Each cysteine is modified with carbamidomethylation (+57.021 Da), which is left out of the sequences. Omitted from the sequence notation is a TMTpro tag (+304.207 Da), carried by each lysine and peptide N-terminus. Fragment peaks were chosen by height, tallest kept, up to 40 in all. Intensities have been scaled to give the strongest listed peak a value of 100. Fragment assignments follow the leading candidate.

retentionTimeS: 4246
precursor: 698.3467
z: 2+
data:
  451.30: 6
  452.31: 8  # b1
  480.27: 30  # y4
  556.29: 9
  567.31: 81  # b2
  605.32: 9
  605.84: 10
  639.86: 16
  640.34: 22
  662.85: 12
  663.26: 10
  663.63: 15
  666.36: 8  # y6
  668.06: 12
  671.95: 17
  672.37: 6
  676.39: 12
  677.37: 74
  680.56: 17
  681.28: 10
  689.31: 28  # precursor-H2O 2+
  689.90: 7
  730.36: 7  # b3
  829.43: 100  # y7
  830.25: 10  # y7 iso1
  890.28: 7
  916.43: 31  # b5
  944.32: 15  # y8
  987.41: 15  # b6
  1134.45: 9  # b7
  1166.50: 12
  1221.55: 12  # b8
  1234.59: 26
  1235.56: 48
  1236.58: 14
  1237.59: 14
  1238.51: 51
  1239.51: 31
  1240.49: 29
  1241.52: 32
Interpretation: FDYGEAFSR, 99%
Elemental formula: C58[13C]7H91N13[15N]2O19
Precursor mass error: -0.2 ppm
Matched intensity: 40%
Bonds covered: 7 of 8
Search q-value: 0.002
Protein match: Dihydrolipoyl dehydrogenase (KY5_0322, A0A291Q0T0)
Protein positions: 80-88
Precursor neutral mass: 1394.679 Da

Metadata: Biological source: Streptomyces formicae. Sample conditions: material: whole-cell biomass; medium: SFM agar; time: 5 days growth. Cleaved with trypsin. Run on Orbitrap Eclipse, fragmented with CID. Expect fragment mass errors of up to 0.5 m/z.